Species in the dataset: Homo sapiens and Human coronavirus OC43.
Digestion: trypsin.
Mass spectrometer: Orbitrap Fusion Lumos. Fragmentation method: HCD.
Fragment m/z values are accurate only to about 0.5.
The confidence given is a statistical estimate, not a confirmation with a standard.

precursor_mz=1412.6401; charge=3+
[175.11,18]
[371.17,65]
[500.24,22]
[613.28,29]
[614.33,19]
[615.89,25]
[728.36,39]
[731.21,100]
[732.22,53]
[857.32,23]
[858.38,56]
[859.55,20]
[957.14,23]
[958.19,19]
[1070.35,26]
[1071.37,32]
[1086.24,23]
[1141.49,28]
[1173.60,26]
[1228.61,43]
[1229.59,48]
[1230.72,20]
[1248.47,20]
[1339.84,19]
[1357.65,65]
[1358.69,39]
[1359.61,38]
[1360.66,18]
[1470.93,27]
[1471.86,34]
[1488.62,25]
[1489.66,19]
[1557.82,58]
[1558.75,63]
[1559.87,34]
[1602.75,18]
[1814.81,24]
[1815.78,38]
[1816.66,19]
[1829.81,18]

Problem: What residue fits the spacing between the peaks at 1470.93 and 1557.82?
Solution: The interval measures 86.89 and matches serine (S), residue mass 87.03.

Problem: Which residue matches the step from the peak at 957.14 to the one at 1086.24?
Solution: Observed 129.10, residue mass 129.04, matched to glutamate (E).

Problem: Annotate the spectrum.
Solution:
m/z 175.11: y1+ +R
m/z 371.17: y3+ +PV
m/z 500.24: y4+ +E
m/z 613.28: y5+ +L
m/z 728.36: y6+ +D
m/z 857.32: y7+ +E
m/z 1070.35: y9+ +NV
m/z 1141.49: y10+ +A
m/z 1228.61: y11+ +S
m/z 1357.65: y12+ +E
m/z 1470.93: y13+ +L
m/z 1557.82: y14+ +S
m/z 731.21: b6+
m/z 957.14: b8+ +PE
m/z 1086.24: b9+ +E
m/z 1173.60: b10+ +S
m/z 1488.62: b12+ +WE
m/z 1602.75: b13+ +N
m/z 858.38: b14++ +L
m/z 1814.81: b15+ +V
m/z 1248.47: b21++
m/z 1339.84: b23++ or y12-H2O+
m/z 732.22: b6+ isotope
m/z 1358.69: y12+ isotope
m/z 1489.66: b12+ isotope
m/z 1558.75: y14+ isotope

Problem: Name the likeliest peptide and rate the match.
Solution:
1. RENSEDPEESWENLVSDEDFSALSLESANVEDLEPVR	near certain, 99%

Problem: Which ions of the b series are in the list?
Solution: b6, b8, b9, b10, b12, b13, b14, b15 and b21.

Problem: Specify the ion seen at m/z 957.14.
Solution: Ion: b8+. m/z: 957.14. Corresponds to the first 8 residues (RENSEDPE), charge 1+.

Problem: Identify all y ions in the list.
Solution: y1, y3, y4, y5, y6, y7, y9, y10, y11, y12, y13 and y14.